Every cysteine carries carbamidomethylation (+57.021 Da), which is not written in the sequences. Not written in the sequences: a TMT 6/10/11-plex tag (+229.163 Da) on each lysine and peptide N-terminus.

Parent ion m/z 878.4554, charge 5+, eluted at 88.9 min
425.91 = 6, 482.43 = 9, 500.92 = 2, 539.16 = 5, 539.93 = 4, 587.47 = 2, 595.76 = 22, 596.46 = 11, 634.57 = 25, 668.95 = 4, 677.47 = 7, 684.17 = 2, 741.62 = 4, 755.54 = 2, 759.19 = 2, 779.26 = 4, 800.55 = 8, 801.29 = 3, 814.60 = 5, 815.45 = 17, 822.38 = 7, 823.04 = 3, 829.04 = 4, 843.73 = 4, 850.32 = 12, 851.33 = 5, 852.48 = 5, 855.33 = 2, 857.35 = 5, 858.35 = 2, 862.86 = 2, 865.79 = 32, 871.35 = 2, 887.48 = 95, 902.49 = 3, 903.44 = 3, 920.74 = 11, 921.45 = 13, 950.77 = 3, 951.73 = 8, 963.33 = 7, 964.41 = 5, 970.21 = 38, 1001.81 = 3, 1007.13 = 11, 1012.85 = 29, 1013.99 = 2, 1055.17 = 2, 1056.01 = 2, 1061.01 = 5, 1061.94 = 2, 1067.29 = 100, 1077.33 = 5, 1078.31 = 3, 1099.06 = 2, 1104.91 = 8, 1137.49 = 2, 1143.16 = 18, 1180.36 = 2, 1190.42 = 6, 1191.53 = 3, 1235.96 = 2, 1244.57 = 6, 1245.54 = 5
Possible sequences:
- GFDTEALNIYQFTPPHYYTPPYLTAKPEVTYHR (0.90)
Mods: only the fixed ones
Chemical formula: C202[13C]8H301N45[15N]2O56
Error: +1.1 ppm
Matched intensity: 61%
Bonds covered: 10 of 32
Species: Mus musculus
Observed mass: 4387.241 Da
Order taken from the database: G1-E5, P14-T19, P20-R33
Matched peaks: 1067.29 [y24 3+], 887.48 [y20 3+], 970.21 [y22 3+], 865.79 [b13 2+], 1012.85 [y23 3+], 595.76 [b9 2+], 850.32 [b6], 920.74 [y21 3+], 482.43 [b7 2+], 963.33 [b7], 1244.57 [b19 2+], 1190.42 [b9], 1077.33 [b8], 851.33 [b6 M+1], 779.26 [b5], 1078.31 [b8 M+1], 1191.53 [b9 M+1]

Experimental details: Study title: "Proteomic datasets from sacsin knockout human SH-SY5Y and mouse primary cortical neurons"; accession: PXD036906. In terms of species, the sample is from Mus musculus. The digest was prepared with trypsin. Note that fragmentation was by CID. The fragment scans are low resolution (about ±0.5 m/z).